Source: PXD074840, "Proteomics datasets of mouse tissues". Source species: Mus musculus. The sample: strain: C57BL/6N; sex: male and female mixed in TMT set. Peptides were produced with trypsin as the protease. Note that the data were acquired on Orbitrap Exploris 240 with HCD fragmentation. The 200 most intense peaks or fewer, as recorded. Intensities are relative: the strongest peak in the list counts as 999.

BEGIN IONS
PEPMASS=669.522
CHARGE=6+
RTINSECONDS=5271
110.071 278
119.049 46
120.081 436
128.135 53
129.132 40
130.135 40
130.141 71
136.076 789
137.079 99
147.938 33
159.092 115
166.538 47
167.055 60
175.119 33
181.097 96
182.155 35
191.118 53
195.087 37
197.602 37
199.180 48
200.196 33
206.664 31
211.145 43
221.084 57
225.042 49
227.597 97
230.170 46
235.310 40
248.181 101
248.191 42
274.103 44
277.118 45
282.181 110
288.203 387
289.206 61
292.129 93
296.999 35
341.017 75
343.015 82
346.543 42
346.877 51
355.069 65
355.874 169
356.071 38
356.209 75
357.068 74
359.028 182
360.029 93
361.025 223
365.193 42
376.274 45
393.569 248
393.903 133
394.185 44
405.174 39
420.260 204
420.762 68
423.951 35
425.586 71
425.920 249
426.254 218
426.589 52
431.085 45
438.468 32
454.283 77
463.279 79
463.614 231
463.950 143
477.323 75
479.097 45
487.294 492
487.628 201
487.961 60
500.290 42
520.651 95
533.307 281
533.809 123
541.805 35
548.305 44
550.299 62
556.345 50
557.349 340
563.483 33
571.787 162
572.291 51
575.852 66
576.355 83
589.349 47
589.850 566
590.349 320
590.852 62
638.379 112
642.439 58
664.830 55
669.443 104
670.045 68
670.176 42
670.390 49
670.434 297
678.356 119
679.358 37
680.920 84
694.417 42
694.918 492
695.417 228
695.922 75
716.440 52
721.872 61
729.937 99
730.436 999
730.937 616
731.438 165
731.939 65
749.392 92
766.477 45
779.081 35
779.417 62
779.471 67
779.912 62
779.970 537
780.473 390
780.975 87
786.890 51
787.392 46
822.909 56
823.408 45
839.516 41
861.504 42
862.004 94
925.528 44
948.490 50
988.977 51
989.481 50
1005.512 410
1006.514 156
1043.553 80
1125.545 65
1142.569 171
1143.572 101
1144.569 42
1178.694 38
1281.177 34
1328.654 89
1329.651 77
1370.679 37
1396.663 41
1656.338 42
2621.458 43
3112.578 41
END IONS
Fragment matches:
730.44 → b9^2+
136.08 → imm(Y)
730.94 → b9^2+ iso1
589.85 → b6^2+
779.97 → b10^2+
487.29 → b9^3+
694.92 → b8^2+
120.08 → imm(F)
1005.51 → y10
780.47 → b10^2+ iso1
288.20 → y2
590.35 → b6^2+ iso1
533.31 → b5^2+
110.07 → imm(H)
425.92 → b7^3+
393.57 → b6^3+
463.61 → b8^3+
695.42 → b8^2+ iso1
426.25 → b7^3+ iso1
420.26 → b3^2+
487.63 → b9^3+ iso1
1142.57 → y11
355.87 → b5^3+
731.44 → b9^2+ iso2
571.79 → y11^2+
1006.51 → y10 iso1
463.95 → b8^3+ iso1
393.90 → b6^3+ iso1
533.81 → b5^2+ iso1
678.36 → y6
159.09 → imm(W)
638.38 → b7^2+
282.18 → internal PLA
1143.57 → y11 iso1
137.08 → imm(Y) iso1
292.13 → internal YQ
749.39 → y7
1328.65 → y12
780.98 → b10^2+ iso2
1329.65 → y12 iso1
356.21 → b5^3+ iso1
695.92 → b8^2+ iso2
130.14 → tag reporter
420.76 → b3^2+ iso1
1125.55 → y11-NH3
731.94 → b9^2+ iso3
550.30 → y4
590.85 → b6^2+ iso2
289.21 → y2 iso1
487.96 → b9^3+ iso2
664.83 → y12^2+
128.14 → tag reporter
426.59 → b7^3+ iso2
786.89 → y14^2+
572.29 → y11^2+ iso1
988.98 → y18^2+
989.48 → y18^2+ iso1
948.49 → y9
230.17 → tag ion
787.39 → y14^2+ iso1
277.12 → internal EF
925.53 → b12^2+
274.10 → internal SGE
394.19 → internal HGAQ
211.15 → internal LP
1144.57 → y11 iso2
861.50 → b11^2+
839.52 → b3
130.14 → tag reporter
129.13 → tag reporter
405.17 → internal GEFA
1178.69 → b6
679.36 → y6 iso1
195.09 → internal HG
175.12 → y1
Proposed peptide: (+229.16)-DK(+229.16)HPELPLAVYQVSGEFAMLWHGAQAGAFDLR
Match probability: 0.99
PTMs: a TMT 6/10/11-plex tag on the N-terminus and a TMT 6/10/11-plex tag on K2 | Molecular formula: C179[13C]8H281N45[15N]2O49S | Calculated monoisotopic mass: 4011.0871 Da | Matched intensity: 72% | Cleavages seen: 20 of 31 | Protein: Delta-aminolevulinic acid dehydratase (Alad, P10518) | Position in protein: 266-297 | Measured neutral mass: 4011.088 Da